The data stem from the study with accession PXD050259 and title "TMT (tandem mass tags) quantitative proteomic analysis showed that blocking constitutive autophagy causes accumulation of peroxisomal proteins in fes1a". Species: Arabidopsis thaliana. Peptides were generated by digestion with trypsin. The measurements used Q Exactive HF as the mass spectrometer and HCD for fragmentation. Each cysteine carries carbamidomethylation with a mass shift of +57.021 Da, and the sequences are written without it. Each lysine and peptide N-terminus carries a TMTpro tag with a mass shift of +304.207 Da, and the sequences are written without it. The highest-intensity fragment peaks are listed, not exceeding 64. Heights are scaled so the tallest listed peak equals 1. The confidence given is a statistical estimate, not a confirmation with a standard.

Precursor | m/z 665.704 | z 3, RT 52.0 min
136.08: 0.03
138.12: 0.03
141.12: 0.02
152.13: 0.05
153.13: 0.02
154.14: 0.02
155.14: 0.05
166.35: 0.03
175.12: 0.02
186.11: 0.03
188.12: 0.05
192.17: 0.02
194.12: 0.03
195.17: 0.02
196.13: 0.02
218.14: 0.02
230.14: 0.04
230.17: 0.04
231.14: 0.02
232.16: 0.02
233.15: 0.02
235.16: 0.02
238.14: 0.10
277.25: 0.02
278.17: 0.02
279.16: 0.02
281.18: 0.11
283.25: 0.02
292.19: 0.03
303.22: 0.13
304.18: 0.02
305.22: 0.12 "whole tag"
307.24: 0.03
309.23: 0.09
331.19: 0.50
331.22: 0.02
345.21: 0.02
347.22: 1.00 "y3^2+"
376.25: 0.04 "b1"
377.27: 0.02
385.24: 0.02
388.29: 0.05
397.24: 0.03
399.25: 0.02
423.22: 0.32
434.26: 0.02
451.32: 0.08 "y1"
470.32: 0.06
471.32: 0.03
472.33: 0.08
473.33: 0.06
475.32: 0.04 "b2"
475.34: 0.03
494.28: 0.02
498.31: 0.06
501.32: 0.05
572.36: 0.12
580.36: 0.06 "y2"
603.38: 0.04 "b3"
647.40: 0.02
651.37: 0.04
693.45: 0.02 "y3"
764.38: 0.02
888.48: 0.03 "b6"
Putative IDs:
- AVQNGNVEDAIEK, probability 99%
Chemical formula: C73[13C]14H145N19[15N]4O29
Observed mass: 1994.090 Da